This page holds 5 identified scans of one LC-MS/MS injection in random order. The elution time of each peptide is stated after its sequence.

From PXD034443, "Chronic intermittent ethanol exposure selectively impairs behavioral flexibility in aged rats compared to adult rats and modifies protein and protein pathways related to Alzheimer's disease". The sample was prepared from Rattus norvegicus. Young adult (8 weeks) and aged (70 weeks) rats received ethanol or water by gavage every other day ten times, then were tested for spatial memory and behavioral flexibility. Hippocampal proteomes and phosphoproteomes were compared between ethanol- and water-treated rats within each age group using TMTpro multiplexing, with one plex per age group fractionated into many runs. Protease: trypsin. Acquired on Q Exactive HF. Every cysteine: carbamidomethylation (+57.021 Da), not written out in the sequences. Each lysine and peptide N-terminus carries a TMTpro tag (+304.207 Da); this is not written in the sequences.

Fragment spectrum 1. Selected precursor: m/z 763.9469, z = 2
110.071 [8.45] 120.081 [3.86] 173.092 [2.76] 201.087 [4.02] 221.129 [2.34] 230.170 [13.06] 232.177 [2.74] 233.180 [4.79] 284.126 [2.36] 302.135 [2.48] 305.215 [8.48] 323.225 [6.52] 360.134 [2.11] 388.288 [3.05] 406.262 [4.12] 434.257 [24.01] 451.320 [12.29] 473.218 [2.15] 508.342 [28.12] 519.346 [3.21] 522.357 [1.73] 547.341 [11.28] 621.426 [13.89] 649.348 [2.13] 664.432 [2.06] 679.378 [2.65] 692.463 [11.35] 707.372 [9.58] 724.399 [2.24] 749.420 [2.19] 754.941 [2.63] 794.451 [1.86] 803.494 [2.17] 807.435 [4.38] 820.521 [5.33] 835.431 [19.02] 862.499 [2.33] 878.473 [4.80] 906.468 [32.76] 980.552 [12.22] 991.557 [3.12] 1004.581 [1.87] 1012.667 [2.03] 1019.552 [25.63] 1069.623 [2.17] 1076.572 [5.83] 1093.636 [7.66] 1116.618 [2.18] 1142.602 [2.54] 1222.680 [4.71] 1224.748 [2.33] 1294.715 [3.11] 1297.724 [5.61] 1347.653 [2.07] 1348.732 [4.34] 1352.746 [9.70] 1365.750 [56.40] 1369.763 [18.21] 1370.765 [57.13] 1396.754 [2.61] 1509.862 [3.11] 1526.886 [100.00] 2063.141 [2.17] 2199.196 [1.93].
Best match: EICQAIGK (almost certain, 99%)
Marked peaks:
305.215: cleaved tag
360.134: int. CQA
406.262: a1
434.257: b1
451.320: y1
473.218: int. ICQA
508.342: y2
519.346: a2
547.341: b2
621.426: y3
679.378: a3
692.463: y4
707.372: b3
754.941: precursor-H2O²⁺
803.494: y5-NH3
807.435: a4
820.521: y5
835.431: b4
878.473: a5
906.468: b5
980.552: y6
991.557: a6
1019.552: b6
1076.572: b7
1093.636: y7
1526.886: precursor
RT (min): 64.0

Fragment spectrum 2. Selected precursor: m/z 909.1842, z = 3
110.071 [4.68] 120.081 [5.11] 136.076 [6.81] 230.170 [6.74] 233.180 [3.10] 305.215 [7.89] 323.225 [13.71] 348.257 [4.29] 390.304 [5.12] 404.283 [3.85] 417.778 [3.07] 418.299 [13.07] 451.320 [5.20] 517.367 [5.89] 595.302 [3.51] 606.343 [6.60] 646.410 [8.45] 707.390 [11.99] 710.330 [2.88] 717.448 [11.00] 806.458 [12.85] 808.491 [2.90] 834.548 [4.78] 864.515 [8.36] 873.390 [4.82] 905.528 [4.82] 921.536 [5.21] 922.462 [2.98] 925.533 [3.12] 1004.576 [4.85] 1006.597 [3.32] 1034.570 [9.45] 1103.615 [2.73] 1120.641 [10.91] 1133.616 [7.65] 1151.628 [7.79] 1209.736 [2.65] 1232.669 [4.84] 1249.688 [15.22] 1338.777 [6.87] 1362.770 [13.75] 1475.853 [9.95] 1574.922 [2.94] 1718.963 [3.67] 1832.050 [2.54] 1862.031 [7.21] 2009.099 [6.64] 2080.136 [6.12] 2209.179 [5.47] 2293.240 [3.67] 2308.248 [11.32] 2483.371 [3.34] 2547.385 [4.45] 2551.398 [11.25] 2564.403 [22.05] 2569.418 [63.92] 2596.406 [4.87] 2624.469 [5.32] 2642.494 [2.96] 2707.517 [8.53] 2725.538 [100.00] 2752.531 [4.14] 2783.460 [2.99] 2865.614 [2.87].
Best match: IVEAFGTEVLLENGDINRK (almost certain, 99%)
Marked peaks:
120.081: Imm-F
305.215: cleaved tag
390.304: a1
417.778: y4²⁺
418.299: b1
451.320: y1
517.367: b2
646.410: b3
717.448: b4
834.548: y4
864.515: b5
921.536: b6
1004.576: b7-H2O
1006.597: y6
1103.615: y7-NH3
1120.641: y7
1133.616: b8-H2O
1151.628: b8
1249.688: y8
1362.770: y9
1475.853: y10
1574.922: y11
1862.031: y14
2009.099: y15
2080.136: y16
2209.179: y17
2308.248: y18
2725.538: precursor
RT (min): 96.6

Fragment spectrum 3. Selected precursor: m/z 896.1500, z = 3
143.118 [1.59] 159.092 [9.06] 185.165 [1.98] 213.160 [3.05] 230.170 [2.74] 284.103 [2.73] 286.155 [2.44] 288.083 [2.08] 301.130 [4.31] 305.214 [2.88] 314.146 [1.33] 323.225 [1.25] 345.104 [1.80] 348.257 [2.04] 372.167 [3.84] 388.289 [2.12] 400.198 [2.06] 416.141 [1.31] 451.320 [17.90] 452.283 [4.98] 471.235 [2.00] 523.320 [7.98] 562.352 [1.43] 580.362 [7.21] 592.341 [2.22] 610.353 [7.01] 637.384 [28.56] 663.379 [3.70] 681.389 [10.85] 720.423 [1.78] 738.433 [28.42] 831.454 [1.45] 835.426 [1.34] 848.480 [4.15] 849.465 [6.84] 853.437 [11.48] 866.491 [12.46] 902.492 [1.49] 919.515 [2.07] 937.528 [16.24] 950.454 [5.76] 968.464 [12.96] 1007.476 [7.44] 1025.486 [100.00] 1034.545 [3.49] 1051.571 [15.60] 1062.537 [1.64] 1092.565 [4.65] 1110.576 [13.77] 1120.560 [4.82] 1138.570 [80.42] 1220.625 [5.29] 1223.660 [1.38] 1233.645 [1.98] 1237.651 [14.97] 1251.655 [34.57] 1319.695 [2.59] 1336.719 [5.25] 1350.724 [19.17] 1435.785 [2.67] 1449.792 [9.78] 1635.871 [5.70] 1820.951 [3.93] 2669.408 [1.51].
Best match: FASAGDDGIIVVWNAQTGEK (almost certain, 99%)
Marked peaks:
159.092: Imm-W
185.165: int. IV-CO
213.160: int. IV
286.155: int. VW
288.083: int. GDD
301.130: int. WN
305.214: cleaved tag
314.146: int. NAQ
345.104: int. GDDG
372.167: int. WNA
400.198: int. VWN
451.320: y1
452.283: b1
471.235: int. VWNA
523.320: b2
562.352: y2-H2O
580.362: y2
592.341: b3-H2O
610.353: b3
637.384: y3
663.379: b4-H2O
681.389: b4
720.423: y4-H2O
738.433: y4
835.426: b6-H2O
848.480: y5-H2O
849.465: y5-NH3
853.437: b6
866.491: y5
919.515: y6-H2O
937.528: y6
950.454: b7-H2O
968.464: b7
1007.476: b8-H2O
1025.486: b8
1034.545: y7-NH3
1051.571: y7
1110.576: a9
1120.560: b9-H2O
1138.570: b9
1220.625: y8-NH3
1223.660: a10
1233.645: b10-H2O
1237.651: y8
1251.655: b10
1319.695: y9-NH3
1336.719: y9
1350.724: b11
1435.785: y10
1449.792: b12
1635.871: b13
1820.951: b15
RT (min): 99.1

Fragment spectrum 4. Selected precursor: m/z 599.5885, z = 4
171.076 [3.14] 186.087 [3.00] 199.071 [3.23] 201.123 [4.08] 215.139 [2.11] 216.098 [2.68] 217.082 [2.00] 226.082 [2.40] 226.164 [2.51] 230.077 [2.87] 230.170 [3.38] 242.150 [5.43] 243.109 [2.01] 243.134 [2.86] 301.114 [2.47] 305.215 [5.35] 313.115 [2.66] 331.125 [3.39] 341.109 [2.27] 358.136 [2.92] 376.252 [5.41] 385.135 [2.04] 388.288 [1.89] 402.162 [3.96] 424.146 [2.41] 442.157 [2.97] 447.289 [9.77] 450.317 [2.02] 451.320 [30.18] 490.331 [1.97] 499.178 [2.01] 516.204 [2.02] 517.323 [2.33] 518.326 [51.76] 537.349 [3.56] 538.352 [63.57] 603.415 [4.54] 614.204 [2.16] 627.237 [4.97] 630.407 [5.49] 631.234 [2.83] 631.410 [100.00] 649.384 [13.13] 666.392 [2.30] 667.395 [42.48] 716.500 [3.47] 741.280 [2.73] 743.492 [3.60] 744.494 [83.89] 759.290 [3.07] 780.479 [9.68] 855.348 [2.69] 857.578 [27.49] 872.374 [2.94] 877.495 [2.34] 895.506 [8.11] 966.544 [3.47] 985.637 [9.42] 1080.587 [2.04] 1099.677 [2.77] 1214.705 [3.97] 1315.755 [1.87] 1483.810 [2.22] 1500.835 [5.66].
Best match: AAALLLQNDTNADIESK (almost certain, 99%)
Marked peaks:
186.087: int. NA
199.071: int. DT-H2O
215.139: int. IE-CO
216.098: int. TN
217.082: int. DT
226.164: y1²⁺
230.077: int. ND
242.150: int. LQ
243.109: int. QN
243.134: int. IE
301.114: int. NAD
305.215: cleaved tag
313.115: int. NDT-H2O
331.125: int. NDT
358.136: int. QND
376.252: b1
402.162: int. DTNA
447.289: b2
451.320: y1
490.331: a3
518.326: b3
538.352: y2
603.415: a4
631.410: b4
649.384: y3-H2O
667.395: y3
716.500: a5
744.494: b5
780.479: y4
857.578: b6
877.495: y5-H2O
895.506: y5
966.544: y6
985.637: b7
1080.587: y7
1099.677: b8
1214.705: b9
1315.755: b10
1483.810: b12-NH3
1500.835: b12
RT (min): 88.8

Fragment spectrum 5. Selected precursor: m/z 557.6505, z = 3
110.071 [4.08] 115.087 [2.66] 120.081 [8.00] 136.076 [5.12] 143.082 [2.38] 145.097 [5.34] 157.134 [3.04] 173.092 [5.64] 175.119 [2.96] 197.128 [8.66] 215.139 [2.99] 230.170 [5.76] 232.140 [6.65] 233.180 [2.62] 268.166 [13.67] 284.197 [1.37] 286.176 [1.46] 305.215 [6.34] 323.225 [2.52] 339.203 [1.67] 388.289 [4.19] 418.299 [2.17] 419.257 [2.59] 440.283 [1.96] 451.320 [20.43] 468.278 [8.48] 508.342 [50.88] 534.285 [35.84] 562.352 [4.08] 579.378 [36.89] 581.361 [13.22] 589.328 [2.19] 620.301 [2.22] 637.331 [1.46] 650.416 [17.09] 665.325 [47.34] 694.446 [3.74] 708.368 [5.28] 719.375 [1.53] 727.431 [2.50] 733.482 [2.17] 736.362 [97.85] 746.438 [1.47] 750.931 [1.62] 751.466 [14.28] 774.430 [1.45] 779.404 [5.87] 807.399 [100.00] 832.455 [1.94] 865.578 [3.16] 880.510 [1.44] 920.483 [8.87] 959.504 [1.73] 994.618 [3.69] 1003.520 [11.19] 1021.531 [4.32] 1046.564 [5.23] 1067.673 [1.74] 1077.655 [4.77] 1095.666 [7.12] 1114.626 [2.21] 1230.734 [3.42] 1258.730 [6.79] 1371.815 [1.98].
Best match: NDMAALTAAGK (almost certain, 99%)
Marked peaks:
115.087: int. AA-CO
143.082: int. AA
145.097: int. TA-CO
173.092: int. TA
197.128: int. LT-H2O
215.139: int. LT
268.166: int. ALT-H2O
286.176: int. ALT
305.215: cleaved tag
419.257: b1
451.320: y1
508.342: y2
534.285: b2
562.352: y3-NH3
579.378: y3
637.331: a3
650.416: y4
665.325: b3
708.368: a4
736.362: b4
751.466: y5
779.404: a5
807.399: b5
920.483: b6
1003.520: b7-H2O
1021.531: b7
RT (min): 68.8